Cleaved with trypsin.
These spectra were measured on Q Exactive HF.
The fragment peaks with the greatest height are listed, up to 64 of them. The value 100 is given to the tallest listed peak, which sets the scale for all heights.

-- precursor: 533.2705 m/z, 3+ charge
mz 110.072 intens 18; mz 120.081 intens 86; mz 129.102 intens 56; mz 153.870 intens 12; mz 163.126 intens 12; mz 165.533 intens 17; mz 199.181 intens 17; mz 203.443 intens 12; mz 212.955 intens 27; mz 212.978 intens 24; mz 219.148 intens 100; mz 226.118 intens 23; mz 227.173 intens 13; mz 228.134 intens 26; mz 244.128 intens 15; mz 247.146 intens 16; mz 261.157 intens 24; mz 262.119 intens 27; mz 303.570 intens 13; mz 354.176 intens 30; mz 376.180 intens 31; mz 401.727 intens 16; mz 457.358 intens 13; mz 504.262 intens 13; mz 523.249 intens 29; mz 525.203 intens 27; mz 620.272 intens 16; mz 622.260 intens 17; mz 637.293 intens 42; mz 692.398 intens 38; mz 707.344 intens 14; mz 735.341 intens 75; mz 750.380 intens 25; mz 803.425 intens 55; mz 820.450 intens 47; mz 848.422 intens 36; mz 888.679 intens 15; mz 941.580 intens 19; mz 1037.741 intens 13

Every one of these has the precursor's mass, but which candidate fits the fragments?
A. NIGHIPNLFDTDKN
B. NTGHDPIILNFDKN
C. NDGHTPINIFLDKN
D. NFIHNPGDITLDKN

B, i.e. NTGHDPIILNFDKN.

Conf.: confident
Fragment matches: 261.157 y2, 376.180 y3, 523.249 y4, 637.293 y5, 750.380 y6, 525.203 b5, 622.260 b6, 735.341 b7, 848.422 b8, 244.128 y2-NH3, 620.272 y5-NH3, 707.344 a7, 110.072 Imm-H, 120.081 Imm-F